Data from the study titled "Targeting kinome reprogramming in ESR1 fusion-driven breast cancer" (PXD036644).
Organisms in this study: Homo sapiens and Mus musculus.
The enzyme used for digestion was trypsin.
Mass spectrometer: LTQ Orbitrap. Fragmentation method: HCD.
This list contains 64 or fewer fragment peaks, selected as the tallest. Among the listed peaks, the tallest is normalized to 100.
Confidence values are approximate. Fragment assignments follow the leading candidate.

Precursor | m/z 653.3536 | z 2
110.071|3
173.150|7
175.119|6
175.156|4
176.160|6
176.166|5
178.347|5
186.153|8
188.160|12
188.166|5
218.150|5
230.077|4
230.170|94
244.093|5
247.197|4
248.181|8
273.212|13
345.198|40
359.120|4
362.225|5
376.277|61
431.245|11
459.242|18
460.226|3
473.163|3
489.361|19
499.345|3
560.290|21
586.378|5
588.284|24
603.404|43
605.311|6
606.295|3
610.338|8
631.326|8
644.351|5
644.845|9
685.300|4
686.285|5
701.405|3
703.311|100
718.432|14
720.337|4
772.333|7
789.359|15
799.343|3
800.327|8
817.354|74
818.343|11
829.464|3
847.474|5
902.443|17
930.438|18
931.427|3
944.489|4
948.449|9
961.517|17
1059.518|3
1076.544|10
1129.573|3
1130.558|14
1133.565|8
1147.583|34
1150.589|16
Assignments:
* 230.077 = internal DN
* 230.170 = cleaved tag
* 244.093 = internal NE
* 345.198 = b1
* 359.120 = internal NED
* 376.277 = y1
* 431.245 = a2
* 459.242 = b2
* 473.163 = internal NEDN
* 489.361 = y2
* 560.290 = a3
* 586.378 = y3-NH3
* 588.284 = b3
* 603.404 = y3
* 644.351 = precursor-H2O²⁺
* 644.845 = precursor-NH3²⁺
* 685.300 = b4-H2O
* 686.285 = b4-NH3
* 701.405 = y4-NH3
* 703.311 = b4
* 718.432 = y4
* 789.359 = a5
* 799.343 = b5-H2O
* 800.327 = b5-NH3
* 817.354 = b5
* 829.464 = y5-H2O
* 847.474 = y5
* 902.443 = a6
* 930.438 = b6
* 944.489 = y6-NH3
* 961.517 = y6
Potential peptides:
#1 [+229.1629]-DNEDNIK[+229.1629] | 0.99
Precursor mass error: -3.9 ppm
Matched intensity: 72%
Order taken from the database: none